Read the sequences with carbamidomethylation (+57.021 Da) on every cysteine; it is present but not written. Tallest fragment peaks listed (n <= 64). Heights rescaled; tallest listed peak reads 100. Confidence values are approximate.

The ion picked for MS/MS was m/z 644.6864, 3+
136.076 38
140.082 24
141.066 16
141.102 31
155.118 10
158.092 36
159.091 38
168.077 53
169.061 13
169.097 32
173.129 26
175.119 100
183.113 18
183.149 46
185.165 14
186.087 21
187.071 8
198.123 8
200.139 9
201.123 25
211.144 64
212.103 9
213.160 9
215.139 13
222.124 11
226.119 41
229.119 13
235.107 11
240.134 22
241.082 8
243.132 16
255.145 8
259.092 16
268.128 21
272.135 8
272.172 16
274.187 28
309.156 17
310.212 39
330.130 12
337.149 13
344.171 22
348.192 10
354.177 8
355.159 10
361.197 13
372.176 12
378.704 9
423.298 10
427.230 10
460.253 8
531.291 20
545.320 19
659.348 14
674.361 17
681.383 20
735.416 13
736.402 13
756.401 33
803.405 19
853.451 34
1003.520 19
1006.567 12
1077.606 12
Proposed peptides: {"PLVIEEVEVAPPQAGEVR": 0.99}
Modifications: none | Molecular formula: C86H142N22O28 | Theoretical neutral mass: 1931.0364 Da | Error: +0.5 ppm | Explained intensity: 39% | Backbone bonds with an ion: 11 of 17 | Order not fixed by the main ion series: P1-L2, V7-A10, G15-E16
Explained peaks: 158.092 is y1-NH3, 175.119 is y1, 183.149 is a2, 211.144 is b2, 274.187 is y2, 310.212 is b3, 354.177 is int. PQAG, 372.176 is int. IEE, 378.704 is y7++, 423.298 is b4, 427.230 is y8++, 460.253 is y4, 531.291 is y5, 659.348 is y6, 681.383 is b6, 756.401 is y7, 803.405 is y15-NH3++, 853.451 is y8

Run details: Peptides were produced with trypsin as the protease. The data were collected using HCD fragmentation.